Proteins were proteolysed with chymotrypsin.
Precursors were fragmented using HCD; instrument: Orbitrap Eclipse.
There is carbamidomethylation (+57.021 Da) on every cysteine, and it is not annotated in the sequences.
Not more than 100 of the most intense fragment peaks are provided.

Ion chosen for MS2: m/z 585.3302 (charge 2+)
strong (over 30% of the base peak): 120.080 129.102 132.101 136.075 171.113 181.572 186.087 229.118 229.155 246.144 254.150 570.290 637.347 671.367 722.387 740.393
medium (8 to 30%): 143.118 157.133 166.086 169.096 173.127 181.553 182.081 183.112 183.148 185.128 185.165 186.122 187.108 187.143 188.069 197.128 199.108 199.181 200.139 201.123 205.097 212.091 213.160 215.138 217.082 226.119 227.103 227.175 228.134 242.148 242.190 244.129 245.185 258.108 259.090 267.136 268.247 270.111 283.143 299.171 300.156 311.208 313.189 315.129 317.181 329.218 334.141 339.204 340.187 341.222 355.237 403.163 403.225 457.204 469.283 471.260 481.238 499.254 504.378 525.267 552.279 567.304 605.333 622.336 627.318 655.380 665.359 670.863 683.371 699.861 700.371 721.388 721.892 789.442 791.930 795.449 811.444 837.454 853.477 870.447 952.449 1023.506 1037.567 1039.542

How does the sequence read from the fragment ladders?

The precursor at m/z 585.3302 with charge 2+ has a neutral mass of 1168.646 Da.

y series read C-terminus first; origin at water plus a proton (19.018):
y1 132.101: +113.083 = L/I
y2 246.144: +114.043 = N
y3 317.181: +71.037 = A
From the last y ion to the intact peptide (MH+): 852.47 = a gap, not read here

Stepping through the b ions from the N-terminus, beginning from a proton (1.007):
b2 171.113: +170.106 = a mass that would fit A + V, or G + L/I
b3 242.148: +71.035 = A
b4 299.171: +57.023 = G
b6 499.254: +200.083 = a mass that would fit A + E
b7 570.290: +71.036 = A
b8 683.371: +113.081 = L/I
b9 740.393: +57.022 = G
b10 853.477: +113.084 = L/I
MH+ - H2O - last b ion: 298.17 = a gap, not read here

Reading, N- to C-terminus: [gap 170.106]AG[gap 200.083]ALGLANL (unresolved stretches are given as masses). L = Leu or Ile.

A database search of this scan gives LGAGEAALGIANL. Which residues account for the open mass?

- LG: calculated 170.106, observed 170.106
- EA: calculated 200.080, observed 200.083
Peptide mass: 1168.645 Da (calculated).

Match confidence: 99%
Peak labels: y1 132.101, a2 143.118, b2 171.113, int GAG 186.087, y2-18 228.134, y2-17 229.118, b3 242.148, y2 246.144, int AGE 258.108, b4 299.171, y3-17 300.156, int AALG 313.189, int GAGE 315.129, y3 317.181, b6-18 481.238, b6 499.254, b7-18 552.279, b7 570.290, a8 655.380, b8-18 665.359, b8 683.371, b9-18 722.387, b9 740.393, b10 853.477, y12-17 1039.542